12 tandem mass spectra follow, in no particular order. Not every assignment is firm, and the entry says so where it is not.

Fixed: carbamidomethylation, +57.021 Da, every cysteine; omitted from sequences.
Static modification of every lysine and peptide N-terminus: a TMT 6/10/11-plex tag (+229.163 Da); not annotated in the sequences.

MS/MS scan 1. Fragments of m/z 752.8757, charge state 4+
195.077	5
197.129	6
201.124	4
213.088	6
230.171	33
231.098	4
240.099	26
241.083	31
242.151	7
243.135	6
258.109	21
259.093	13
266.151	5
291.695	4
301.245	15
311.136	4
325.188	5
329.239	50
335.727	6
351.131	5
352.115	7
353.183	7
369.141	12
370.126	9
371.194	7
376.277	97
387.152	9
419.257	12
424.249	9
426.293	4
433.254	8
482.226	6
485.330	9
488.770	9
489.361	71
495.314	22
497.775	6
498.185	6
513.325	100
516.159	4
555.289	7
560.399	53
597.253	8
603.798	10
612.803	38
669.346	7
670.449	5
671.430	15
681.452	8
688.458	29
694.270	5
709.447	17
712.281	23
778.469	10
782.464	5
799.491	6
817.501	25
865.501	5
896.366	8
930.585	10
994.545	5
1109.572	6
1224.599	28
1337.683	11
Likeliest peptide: VPSPVS[Phospho]SEDDLQEEEQLEQAIK (prob. 60%); else VPSPVSS[Phospho]EDDLQEEEQLEQAIK (prob. 35%)
Precursor neutral mass: 3007.474 Da
What each peak is, taking the likeliest candidate: internal PV = 197.129 | whole tag = 230.171 | internal EE-CO = 231.098 | internal QE-H2O = 240.099 | internal EE-H2O = 241.083 | internal LQ = 242.151 | internal LE = 243.135 | internal QE = 258.109 | internal EE = 259.093 | a1 = 301.245 | b1 = 329.239 | internal LQE-H2O = 353.183 | internal QEE-H2O = 369.141 | internal LQE = 371.194 | y1 = 376.277 | internal QEE = 387.152 | b2 = 426.293 | a3 = 485.330 | y2 = 489.361 | b3-H2O = 495.314 | b3 = 513.325 | y3 = 560.399 | y4-H2O = 670.449 | y4-NH3 = 671.430 | a5 = 681.452 | y4 = 688.458 | b5 = 709.447 | b6-H3PO4 = 778.469 | y5-H2O = 799.491 | y5 = 817.501 | b7-H3PO4 = 865.501 | y6 = 930.585 | b8-H3PO4 = 994.545 | b9-H3PO4 = 1109.572 | b10-H3PO4 = 1224.599 | b11-H3PO4 = 1337.683

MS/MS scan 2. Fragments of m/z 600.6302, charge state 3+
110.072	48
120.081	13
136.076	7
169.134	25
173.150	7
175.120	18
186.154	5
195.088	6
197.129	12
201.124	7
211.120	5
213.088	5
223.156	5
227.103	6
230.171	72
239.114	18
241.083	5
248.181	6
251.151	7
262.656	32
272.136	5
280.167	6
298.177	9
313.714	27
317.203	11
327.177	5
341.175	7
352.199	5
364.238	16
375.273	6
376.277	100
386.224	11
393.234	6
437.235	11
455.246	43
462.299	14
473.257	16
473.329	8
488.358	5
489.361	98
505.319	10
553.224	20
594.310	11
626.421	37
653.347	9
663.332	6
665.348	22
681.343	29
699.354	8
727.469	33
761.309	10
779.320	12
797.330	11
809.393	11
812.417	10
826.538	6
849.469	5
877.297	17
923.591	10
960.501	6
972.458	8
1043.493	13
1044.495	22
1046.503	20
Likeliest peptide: SS[Phospho]S[Phospho]PEPVTHLK (prob. 95%)
Matched intensity: 60%
Cleavages seen: 7 of 10
Precursor neutral mass: 1798.869 Da
What each peak is: imm. H = 110.072 | internal PV-CO = 169.134 | internal PV = 197.129 | internal VT = 201.124 | internal TH-CO = 211.120 | internal HL-CO = 223.156 | internal PE = 227.103 | whole tag = 230.171 | internal TH = 239.114 | internal HL = 251.151 | internal PVT-H2O = 280.167 | internal PVT = 298.177 | y3++ = 313.714 | b1 = 317.203 | internal THL = 352.199 | y4++ = 364.238 | y1 = 376.277 | b2-H3PO4 = 386.224 | y6++ = 462.299 | y2 = 489.361 | b3-H3PO4 = 553.224 | y3 = 626.421 | y4 = 727.469 | b5-H3PO4 = 779.320 | y5 = 826.538 | b5 = 877.297 | y6 = 923.591

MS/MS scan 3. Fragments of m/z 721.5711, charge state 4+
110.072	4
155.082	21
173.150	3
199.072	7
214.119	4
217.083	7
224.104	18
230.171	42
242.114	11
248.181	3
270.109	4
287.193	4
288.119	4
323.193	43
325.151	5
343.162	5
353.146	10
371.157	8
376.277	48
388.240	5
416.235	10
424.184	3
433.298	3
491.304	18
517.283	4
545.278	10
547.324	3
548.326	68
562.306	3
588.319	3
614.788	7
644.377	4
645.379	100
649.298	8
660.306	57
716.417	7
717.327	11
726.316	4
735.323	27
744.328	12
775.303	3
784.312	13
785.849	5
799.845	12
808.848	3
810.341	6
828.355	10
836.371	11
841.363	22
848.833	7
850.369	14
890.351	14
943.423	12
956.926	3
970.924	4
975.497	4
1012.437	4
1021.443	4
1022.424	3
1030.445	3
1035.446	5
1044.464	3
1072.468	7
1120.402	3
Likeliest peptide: GEEDGPEERS[Phospho]GDETPGSEAPGDK (prob. 98%)
Matched intensity: 83%
Cleavages seen: 16 of 22
Precursor neutral mass: 2882.255 Da
What each peak is: internal GP = 155.082 | internal SE-H2O = 199.072 | internal SE = 217.083 | internal PGS-H2O = 224.104 | whole tag = 230.171 | internal PGS = 242.114 | internal DGP = 270.109 | b1 = 287.193 | internal SEA = 288.119 | y4++ = 323.193 | internal TPGS = 343.162 | internal PGSE = 371.157 | y1 = 376.277 | a2 = 388.240 | b2 = 416.235 | y2 = 491.304 | a3 = 517.283 | b3 = 545.278 | y3 = 548.326 | b9++ = 614.788 | y4 = 645.379 | b10-H3PO4++ = 649.298 | b4 = 660.306 | y5 = 716.417 | b5 = 717.327 | b12-H3PO4++ = 735.323 | b12-H2O++ = 775.303 | b12++ = 784.312 | b13-H3PO4++ = 799.845 | y14++ = 828.355 | b13++ = 848.833 | b14-H3PO4++ = 850.369 | b14-H2O++ = 890.351 | b7 = 943.423 | y16++ = 970.924 | y17++ = 1035.446 | a8 = 1044.464 | b8 = 1072.468

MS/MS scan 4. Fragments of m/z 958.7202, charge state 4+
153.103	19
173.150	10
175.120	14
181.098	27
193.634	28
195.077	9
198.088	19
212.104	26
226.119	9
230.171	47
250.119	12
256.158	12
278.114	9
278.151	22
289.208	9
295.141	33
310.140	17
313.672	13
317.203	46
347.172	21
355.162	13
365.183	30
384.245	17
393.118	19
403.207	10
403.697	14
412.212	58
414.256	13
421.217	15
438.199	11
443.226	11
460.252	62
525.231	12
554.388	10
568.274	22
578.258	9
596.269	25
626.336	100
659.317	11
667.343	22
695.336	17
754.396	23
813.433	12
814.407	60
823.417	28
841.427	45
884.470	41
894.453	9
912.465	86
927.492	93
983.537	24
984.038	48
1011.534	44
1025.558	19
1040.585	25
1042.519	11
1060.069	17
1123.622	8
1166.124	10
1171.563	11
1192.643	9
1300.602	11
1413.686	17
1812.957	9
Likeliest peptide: SPPDQSAVPNT[Phospho]PPST[Phospho]PVKLEEDLPQEPTSR (prob. 80%); else SPPDQSAVPNT[Phospho]PPS[Phospho]TPVKLEEDLPQEPTSR (prob. 10%); else SPPDQSAVPNTPPS[Phospho]T[Phospho]PVKLEEDLPQEPTSR (prob. 10%)
Precursor neutral mass: 3830.852 Da
What each peak is, taking the likeliest candidate: y1 = 175.120 | internal PN = 212.104 | internal PQ = 226.119 | whole tag = 230.171 | a1 = 289.208 | internal PPD = 310.140 | b1 = 317.203 | internal PQE = 355.162 | internal PNT[Phospho] = 393.118 | b2 = 414.256 | internal PPDQ = 438.199 | y4-NH3 = 443.226 | y4 = 460.252 | internal PPDQS = 525.231 | internal PVK = 554.388 | internal PPDQSA = 596.269 | b4 = 626.336 | b5 = 754.396 | a6 = 813.433 | y7 = 814.407 | b6-H2O = 823.417 | b6 = 841.427 | a7 = 884.470 | b7-H2O = 894.453 | b7 = 912.465 | y8 = 927.492 | a8 = 983.537 | y15++ = 984.038 | b8 = 1011.534 | y16-H3PO4++ = 1025.558 | y9 = 1042.519 | y19-H3PO4++ = 1166.124 | y10 = 1171.563 | y11 = 1300.602 | y12 = 1413.686

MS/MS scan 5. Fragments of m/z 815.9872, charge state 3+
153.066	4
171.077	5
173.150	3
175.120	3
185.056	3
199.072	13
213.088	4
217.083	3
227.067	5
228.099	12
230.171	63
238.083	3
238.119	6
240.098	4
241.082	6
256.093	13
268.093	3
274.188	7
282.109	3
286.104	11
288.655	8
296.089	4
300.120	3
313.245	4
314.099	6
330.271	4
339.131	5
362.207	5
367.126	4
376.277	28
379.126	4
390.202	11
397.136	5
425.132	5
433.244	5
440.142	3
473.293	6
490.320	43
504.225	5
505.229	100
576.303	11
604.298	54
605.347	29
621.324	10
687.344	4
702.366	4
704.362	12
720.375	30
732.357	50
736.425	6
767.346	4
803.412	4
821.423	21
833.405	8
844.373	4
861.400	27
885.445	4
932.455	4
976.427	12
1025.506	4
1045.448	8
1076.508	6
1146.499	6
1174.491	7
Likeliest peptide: CDVQEDS[Phospho]EGS[Phospho]ETDDNK (prob. 90%); else CDVQEDS[Phospho]EGSET[Phospho]DDNK (prob. 10%)
Matched intensity: 74%
Cleavages seen: 12 of 15
Precursor neutral mass: 2444.940 Da
What each peak is, taking the likeliest candidate: internal TD-H2O = 199.072 | internal TD = 217.083 | whole tag = 230.171 | a1 = 362.207 | y1 = 376.277 | b1 = 390.202 | y2-NH3 = 473.293 | y2 = 490.320 | b2 = 505.229 | a3 = 576.303 | b3 = 604.298 | y3 = 605.347 | y4-H2O = 702.366 | a4 = 704.362 | y4 = 720.375 | b4 = 732.357 | y5-H2O = 803.412 | y5 = 821.423 | a5 = 833.405 | b5-NH3 = 844.373 | b5 = 861.400 | y6-H2O = 932.455 | b6 = 976.427 | b7-H3PO4 = 1045.448 | y8-H3PO4 = 1076.508 | y8 = 1174.491

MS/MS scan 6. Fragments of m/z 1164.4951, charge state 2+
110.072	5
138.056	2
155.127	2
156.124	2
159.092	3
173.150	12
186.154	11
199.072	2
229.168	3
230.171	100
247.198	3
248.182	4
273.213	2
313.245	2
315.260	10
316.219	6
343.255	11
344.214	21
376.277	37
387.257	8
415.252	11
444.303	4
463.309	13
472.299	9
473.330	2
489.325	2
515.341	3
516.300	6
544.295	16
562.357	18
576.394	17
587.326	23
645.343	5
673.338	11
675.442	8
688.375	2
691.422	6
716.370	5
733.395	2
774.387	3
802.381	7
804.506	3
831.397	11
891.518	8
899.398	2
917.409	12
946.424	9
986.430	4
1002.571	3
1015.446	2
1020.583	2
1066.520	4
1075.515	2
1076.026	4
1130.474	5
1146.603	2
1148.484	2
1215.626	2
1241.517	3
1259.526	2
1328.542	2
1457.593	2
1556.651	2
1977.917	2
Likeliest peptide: NAEEEDS[Phospho]AS[Phospho]DSELWK (prob. 85%); else NAEEEDS[Phospho]ASDS[Phospho]ELWK (prob. 10%)
Matched intensity: 57%
Cleavages seen: 10 of 14
Precursor neutral mass: 2326.976 Da
What each peak is, taking the likeliest candidate: imm. W = 159.092 | whole tag = 230.171 | a1 = 316.219 | b1 = 344.214 | y1 = 376.277 | a2 = 387.257 | b2 = 415.252 | a3 = 516.300 | b3 = 544.295 | y2 = 562.357 | a4 = 645.343 | b4 = 673.338 | y3 = 675.442 | a5 = 774.387 | b5 = 802.381 | y5 = 891.518 | b6-H2O = 899.398 | b6 = 917.409 | b7-H3PO4 = 986.430 | y8-H3PO4 = 1146.603

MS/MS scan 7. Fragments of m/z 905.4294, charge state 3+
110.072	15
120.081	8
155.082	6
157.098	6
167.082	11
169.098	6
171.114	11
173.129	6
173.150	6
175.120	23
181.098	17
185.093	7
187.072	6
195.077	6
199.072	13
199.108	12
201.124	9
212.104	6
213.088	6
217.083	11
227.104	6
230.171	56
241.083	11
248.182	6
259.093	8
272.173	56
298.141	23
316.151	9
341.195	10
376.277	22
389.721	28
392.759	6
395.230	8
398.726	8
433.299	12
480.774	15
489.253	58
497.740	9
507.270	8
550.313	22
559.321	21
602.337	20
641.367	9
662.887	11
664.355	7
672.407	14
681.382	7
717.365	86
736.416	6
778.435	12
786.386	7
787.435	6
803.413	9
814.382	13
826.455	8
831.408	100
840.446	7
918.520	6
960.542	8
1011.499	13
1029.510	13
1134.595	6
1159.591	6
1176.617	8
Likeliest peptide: GSDIDNPTLTVTDIS[Phospho]PPSRS[Phospho]PR (prob. 55%); else GSDIDNPTLTVTDIS[Phospho]PPS[Phospho]RSPR (prob. 20%); else GSDIDNPT[Phospho]LTVTDISPPSRS[Phospho]PR (prob. 10%); else other (prob. 15%)
Precursor neutral mass: 2713.266 Da
What each peak is, taking the likeliest candidate: internal PS-CO = 157.098 | internal PS-H2O = 167.082 | internal PT-CO = 171.114 | internal TV-CO = 173.129 | y1 = 175.120 | internal PT-H2O = 181.098 | internal PS = 185.093 | internal TD-H2O = 199.072 | internal PT = 199.108 | internal TV = 201.124 | internal NP = 212.104 | internal TD = 217.083 | whole tag = 230.171 | y2 = 272.173 | y4++ = 298.141 | internal SDI = 316.151 | y3-H3PO4 = 341.195 | y7-H3PO4++ = 389.721 | b3 = 489.253 | b4 = 602.337 | y6-H3PO4 = 681.382 | b5 = 717.365 | y7-H3PO4 = 778.435 | a6 = 803.413 | b6-NH3 = 814.382 | b6 = 831.408 | b8-H2O = 1011.499 | b8 = 1029.510

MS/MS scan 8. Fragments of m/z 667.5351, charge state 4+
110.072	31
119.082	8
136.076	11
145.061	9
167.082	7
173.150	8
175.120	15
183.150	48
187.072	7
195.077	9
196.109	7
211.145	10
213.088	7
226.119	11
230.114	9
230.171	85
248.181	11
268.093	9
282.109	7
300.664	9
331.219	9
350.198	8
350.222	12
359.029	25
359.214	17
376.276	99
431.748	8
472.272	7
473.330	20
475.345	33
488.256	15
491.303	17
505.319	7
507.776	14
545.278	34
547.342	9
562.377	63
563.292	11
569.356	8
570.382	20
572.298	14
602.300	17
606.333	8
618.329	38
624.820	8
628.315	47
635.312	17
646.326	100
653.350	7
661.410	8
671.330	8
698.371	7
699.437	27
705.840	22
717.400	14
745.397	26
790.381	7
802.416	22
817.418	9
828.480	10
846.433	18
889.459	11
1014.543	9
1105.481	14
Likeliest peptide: EEGTVGSGDS[Phospho]S[Phospho]EEGEEHSVK (prob. 80%); else EEGTVGS[Phospho]GDSS[Phospho]EEGEEHSVK (prob. 15%)
Precursor neutral mass: 2666.111 Da
What each peak is, taking the likeliest candidate: imm. H = 110.072 | internal GS = 145.061 | internal EG = 187.072 | whole tag = 230.171 | a1 = 331.219 | y4++ = 350.222 | b1 = 359.214 | y1 = 376.276 | y2 = 475.345 | b2 = 488.256 | y7++ = 507.776 | b3 = 545.278 | y3 = 562.377 | y8-H2O++ = 563.292 | y8++ = 572.298 | a4 = 618.329 | b4-H2O = 628.315 | b4 = 646.326 | y10-H3PO4++ = 671.330 | y4 = 699.437 | a5 = 717.400 | b5 = 745.397 | b6 = 802.416 | y5 = 828.480 | y7 = 1014.543

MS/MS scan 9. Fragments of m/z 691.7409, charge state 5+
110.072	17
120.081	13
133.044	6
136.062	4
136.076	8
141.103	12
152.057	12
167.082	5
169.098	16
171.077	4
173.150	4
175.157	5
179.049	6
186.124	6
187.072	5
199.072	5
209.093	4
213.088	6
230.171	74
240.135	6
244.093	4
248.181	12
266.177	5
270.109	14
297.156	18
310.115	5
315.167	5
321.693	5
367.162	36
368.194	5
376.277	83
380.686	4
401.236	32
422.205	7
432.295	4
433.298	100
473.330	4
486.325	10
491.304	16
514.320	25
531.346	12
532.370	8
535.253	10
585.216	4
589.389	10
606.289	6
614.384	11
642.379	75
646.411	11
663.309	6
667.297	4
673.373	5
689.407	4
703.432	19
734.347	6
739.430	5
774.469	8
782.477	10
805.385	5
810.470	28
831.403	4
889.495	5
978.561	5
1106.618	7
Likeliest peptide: none found
Precursor neutral mass: 3453.668 Da

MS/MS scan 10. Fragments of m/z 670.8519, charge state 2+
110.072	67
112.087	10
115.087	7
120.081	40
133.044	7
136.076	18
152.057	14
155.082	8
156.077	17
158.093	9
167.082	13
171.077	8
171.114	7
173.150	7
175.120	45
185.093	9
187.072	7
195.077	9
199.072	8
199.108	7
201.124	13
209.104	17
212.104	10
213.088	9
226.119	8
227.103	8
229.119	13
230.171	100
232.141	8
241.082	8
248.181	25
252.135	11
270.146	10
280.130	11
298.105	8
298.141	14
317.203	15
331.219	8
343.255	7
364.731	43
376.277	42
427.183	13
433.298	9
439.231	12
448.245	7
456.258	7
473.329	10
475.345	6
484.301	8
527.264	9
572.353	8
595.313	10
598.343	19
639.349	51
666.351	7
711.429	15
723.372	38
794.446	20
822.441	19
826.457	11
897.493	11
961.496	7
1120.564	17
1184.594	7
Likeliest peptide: not identified
Precursor neutral mass: 1339.689 Da

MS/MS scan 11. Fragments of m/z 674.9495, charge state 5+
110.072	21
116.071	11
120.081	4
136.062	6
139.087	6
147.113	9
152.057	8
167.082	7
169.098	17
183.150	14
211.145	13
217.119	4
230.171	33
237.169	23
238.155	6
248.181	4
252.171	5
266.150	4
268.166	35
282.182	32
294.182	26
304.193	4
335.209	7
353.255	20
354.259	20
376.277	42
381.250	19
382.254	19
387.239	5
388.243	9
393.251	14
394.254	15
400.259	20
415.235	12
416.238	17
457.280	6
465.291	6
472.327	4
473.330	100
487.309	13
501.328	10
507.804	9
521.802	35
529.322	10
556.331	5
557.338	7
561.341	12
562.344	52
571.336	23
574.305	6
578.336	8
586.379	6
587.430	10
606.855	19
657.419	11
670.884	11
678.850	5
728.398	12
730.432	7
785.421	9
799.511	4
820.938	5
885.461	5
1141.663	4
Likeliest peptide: no confident match
Precursor neutral mass: 3369.711 Da

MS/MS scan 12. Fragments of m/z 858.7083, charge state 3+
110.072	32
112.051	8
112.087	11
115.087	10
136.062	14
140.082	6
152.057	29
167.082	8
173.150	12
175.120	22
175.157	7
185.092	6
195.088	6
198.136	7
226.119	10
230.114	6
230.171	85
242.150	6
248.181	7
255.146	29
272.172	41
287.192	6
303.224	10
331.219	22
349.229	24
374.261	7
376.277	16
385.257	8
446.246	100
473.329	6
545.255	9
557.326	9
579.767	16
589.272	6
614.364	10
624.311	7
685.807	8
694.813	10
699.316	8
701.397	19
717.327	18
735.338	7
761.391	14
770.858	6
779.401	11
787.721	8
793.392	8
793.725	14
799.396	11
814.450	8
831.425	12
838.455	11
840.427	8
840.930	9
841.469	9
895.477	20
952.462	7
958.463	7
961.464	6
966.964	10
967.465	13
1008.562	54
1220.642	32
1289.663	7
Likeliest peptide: none found
Precursor neutral mass: 2573.103 Da

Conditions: The material is from Mus musculus. The study examines signaling changes underlying beta-cell dysfunction in obese diabetic db/db mice and their recovery toward a normal phenotype when moved from a hyperglycemic to a euglycemic environment. Pancreatic islets from db/db and wild-type mice were profiled by TMT-based quantitative phosphoproteomics and sialylated N-glycopeptide proteomics.